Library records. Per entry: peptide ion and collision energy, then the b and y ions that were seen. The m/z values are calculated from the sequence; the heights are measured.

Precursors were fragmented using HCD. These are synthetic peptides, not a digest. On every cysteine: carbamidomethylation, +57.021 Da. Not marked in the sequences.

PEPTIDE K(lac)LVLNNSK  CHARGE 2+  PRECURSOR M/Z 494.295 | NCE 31
m/z=147.113, h=456, ion=y1
m/z=234.145, h=131, ion=y2
m/z=314.207, h=421, ion=b2
m/z=348.188, h=122, ion=y3
m/z=413.276, h=269, ion=b3
m/z=462.231, h=384, ion=y4
m/z=526.360, h=6, ion=b4
m/z=575.315, h=469, ion=y5
m/z=640.403, h=7, ion=b5
m/z=674.383, h=1000, ion=y6
m/z=754.446, h=20, ion=b6
m/z=787.467, h=371, ion=y7

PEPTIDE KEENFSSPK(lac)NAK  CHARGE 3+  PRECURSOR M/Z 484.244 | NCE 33
m/z=147.113, h=456, ion=y1
m/z=218.150, h=117, ion=y2
m/z=258.145, h=157, ion=b2
m/z=315.184, h=488, ion=y5^2
m/z=332.193, h=205, ion=y3
m/z=387.187, h=76, ion=b3
m/z=501.230, h=332, ion=b4
m/z=532.309, h=253, ion=y4
m/z=629.362, h=1000, ion=y5
m/z=648.299, h=258, ion=b5
m/z=716.394, h=413, ion=y6
m/z=803.426, h=111, ion=y7

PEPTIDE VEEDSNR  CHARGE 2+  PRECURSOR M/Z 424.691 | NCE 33
m/z=175.119, h=1000, ion=y1
m/z=229.118, h=26, ion=b2
m/z=289.162, h=20, ion=y2
m/z=376.194, h=19, ion=y3
m/z=491.221, h=50, ion=y4

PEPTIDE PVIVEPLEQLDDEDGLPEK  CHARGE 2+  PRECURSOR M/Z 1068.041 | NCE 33
m/z=147.113, h=90, ion=y1
m/z=197.128, h=1000, ion=b2
m/z=310.213, h=770, ion=b3
m/z=373.208, h=479, ion=y3
m/z=409.281, h=179, ion=b4
m/z=538.324, h=136, ion=b5
m/z=543.314, h=101, ion=y5
m/z=658.341, h=51, ion=y6
m/z=787.383, h=107, ion=y7
m/z=902.410, h=40, ion=y8
m/z=1017.437, h=81, ion=y9
m/z=1130.521, h=63, ion=y10
m/z=1258.580, h=47, ion=y11
m/z=1387.622, h=84, ion=y12
m/z=1597.759, h=318, ion=y14
m/z=1726.802, h=63, ion=y15
m/z=1825.870, h=52, ion=y16

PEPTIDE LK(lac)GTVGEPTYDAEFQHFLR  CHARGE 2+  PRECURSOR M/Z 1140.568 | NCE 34
m/z=175.119, h=244, ion=y1
m/z=314.207, h=312, ion=b2
m/z=371.229, h=239, ion=b3
m/z=435.271, h=58, ion=y3
m/z=472.277, h=99, ion=b4
m/z=572.330, h=91, ion=y4
m/z=700.389, h=138, ion=y5
m/z=762.367, h=116, ion=y12^2
m/z=847.457, h=231, ion=y6
m/z=854.462, h=188, ion=b8
m/z=1047.537, h=433, ion=y8
m/z=1162.564, h=198, ion=y9
m/z=1325.627, h=127, ion=y10
m/z=1426.675, h=140, ion=y11
m/z=1523.728, h=1000, ion=y12
m/z=1652.770, h=100, ion=y13
m/z=1709.792, h=316, ion=y14

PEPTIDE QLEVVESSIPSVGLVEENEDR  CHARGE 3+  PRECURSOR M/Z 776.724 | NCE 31
m/z=175.119, h=868, ion=y1
m/z=242.150, h=298, ion=b2
m/z=290.146, h=20, ion=y2
m/z=371.193, h=222, ion=b3
m/z=419.188, h=115, ion=y3
m/z=445.696, h=112, ion=y7^2
m/z=502.238, h=52, ion=y8^2
m/z=533.231, h=147, ion=y4
m/z=569.329, h=368, ion=b5
m/z=662.274, h=314, ion=y5
m/z=672.326, h=489, ion=y12^2
m/z=698.372, h=347, ion=b6
m/z=728.868, h=42, ion=y13^2
m/z=772.384, h=70, ion=y14^2
m/z=785.404, h=106, ion=b7
m/z=791.317, h=747, ion=y6
m/z=890.385, h=661, ion=y7
m/z=985.520, h=202, ion=b9
m/z=1003.469, h=556, ion=y8
m/z=1060.491, h=1000, ion=y9
m/z=1082.573, h=89, ion=b10
m/z=1159.559, h=179, ion=y10
m/z=1325.695, h=28, ion=b13
m/z=1343.644, h=172, ion=y12

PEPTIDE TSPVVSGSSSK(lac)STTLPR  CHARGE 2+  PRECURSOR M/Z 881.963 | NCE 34
m/z=175.119, h=148, ion=y1
m/z=272.172, h=156, ion=y2
m/z=286.140, h=48, ion=b3
m/z=385.208, h=154, ion=b4
m/z=385.256, h=32, ion=y3
m/z=484.277, h=46, ion=b5
m/z=486.303, h=49, ion=y4
m/z=587.351, h=50, ion=y5
m/z=674.383, h=116, ion=y6
m/z=787.923, h=42, ion=y15^2
m/z=874.499, h=54, ion=y7
m/z=961.531, h=134, ion=y8
m/z=1048.563, h=213, ion=y9
m/z=1135.595, h=155, ion=y10
m/z=1192.617, h=453, ion=y11
m/z=1279.649, h=1000, ion=y12
m/z=1378.717, h=544, ion=y13
m/z=1477.786, h=113, ion=y14

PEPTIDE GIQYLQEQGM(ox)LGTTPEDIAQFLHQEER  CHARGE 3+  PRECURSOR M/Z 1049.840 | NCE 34
m/z=171.113, h=319, ion=b2
m/z=175.119, h=674, ion=y1
m/z=299.171, h=1000, ion=b3
m/z=304.162, h=305, ion=y2
m/z=433.204, h=221, ion=y3
m/z=462.235, h=386, ion=b4
m/z=561.263, h=341, ion=y4
m/z=575.319, h=173, ion=b5
m/z=579.289, h=103, ion=y9^2
m/z=698.322, h=643, ion=y5
m/z=806.392, h=510, ion=y13^2
m/z=811.406, h=423, ion=y6
m/z=832.420, h=75, ion=b7
m/z=856.916, h=92, ion=y14^2
m/z=935.950, h=187, ion=y16^2
m/z=958.474, h=380, ion=y7
m/z=992.492, h=74, ion=y17^2
m/z=1086.533, h=343, ion=y8
m/z=1094.521, h=174, ion=y19^2
m/z=1157.570, h=558, ion=y9
m/z=1158.550, h=345, ion=y20^2
m/z=1223.071, h=80, ion=y21^2
m/z=1270.654, h=325, ion=y10
m/z=1385.681, h=186, ion=y11
m/z=1611.776, h=772, ion=y13
m/z=1712.824, h=157, ion=y14
m/z=1813.871, h=107, ion=y15
m/z=1870.893, h=124, ion=y16

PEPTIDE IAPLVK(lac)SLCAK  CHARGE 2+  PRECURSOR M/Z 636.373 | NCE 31
m/z=147.113, h=1000, ion=y1
m/z=185.128, h=809, ion=b2
m/z=218.150, h=368, ion=y2
m/z=282.181, h=381, ion=b3
m/z=389.710, h=39, ion=y6^2
m/z=391.245, h=54, ion=b7^2
m/z=395.265, h=106, ion=b4
m/z=494.334, h=134, ion=b5
m/z=578.297, h=85, ion=y5
m/z=579.831, h=272, ion=y10^2
m/z=778.413, h=381, ion=y6
m/z=877.481, h=58, ion=y7

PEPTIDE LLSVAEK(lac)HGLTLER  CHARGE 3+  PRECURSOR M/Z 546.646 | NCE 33
m/z=175.119, h=347, ion=y1
m/z=227.175, h=353, ion=b2
m/z=304.162, h=56, ion=y2
m/z=314.207, h=71, ion=b3
m/z=413.233, h=263, ion=y7^2
m/z=417.246, h=80, ion=y3
m/z=504.280, h=14, ion=b9^2
m/z=513.291, h=295, ion=y8^2
m/z=518.293, h=201, ion=y4
m/z=577.812, h=138, ion=y9^2
m/z=613.330, h=738, ion=y10^2
m/z=631.377, h=110, ion=y5
m/z=662.865, h=213, ion=y11^2
m/z=688.399, h=942, ion=y6
m/z=706.381, h=1000, ion=y12^2
m/z=762.923, h=139, ion=y13^2
m/z=825.458, h=943, ion=y7
m/z=1007.552, h=26, ion=b9
m/z=1025.574, h=312, ion=y8
m/z=1154.616, h=244, ion=y9
m/z=1225.654, h=293, ion=y10

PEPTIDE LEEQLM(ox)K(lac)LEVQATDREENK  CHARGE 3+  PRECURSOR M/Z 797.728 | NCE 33
m/z=147.113, h=309, ion=y1
m/z=243.134, h=1000, ion=b2
m/z=261.156, h=342, ion=y2
m/z=338.175, h=97, ion=y5^2
m/z=372.177, h=213, ion=b3
m/z=390.198, h=129, ion=y3
m/z=481.731, h=67, ion=y8^2
m/z=545.760, h=76, ion=y9^2
m/z=595.294, h=113, ion=y10^2
m/z=613.319, h=59, ion=b5
m/z=659.815, h=292, ion=y11^2
m/z=675.342, h=250, ion=y5
m/z=716.357, h=643, ion=y12^2
m/z=790.369, h=87, ion=y6
m/z=816.415, h=500, ion=y13^2
m/z=858.922, h=170, ion=b14^2
m/z=889.933, h=561, ion=y14^2
m/z=891.417, h=265, ion=y7
m/z=946.475, h=473, ion=y15^2
m/z=960.471, h=66, ion=b7
m/z=962.454, h=422, ion=y8
m/z=1010.504, h=95, ion=y16^2
m/z=1066.015, h=123, ion=b17^2
m/z=1075.026, h=283, ion=y17^2
m/z=1090.512, h=500, ion=y9
m/z=1189.581, h=375, ion=y10
m/z=1318.623, h=539, ion=y11
m/z=1431.707, h=301, ion=y12
m/z=1631.823, h=117, ion=y13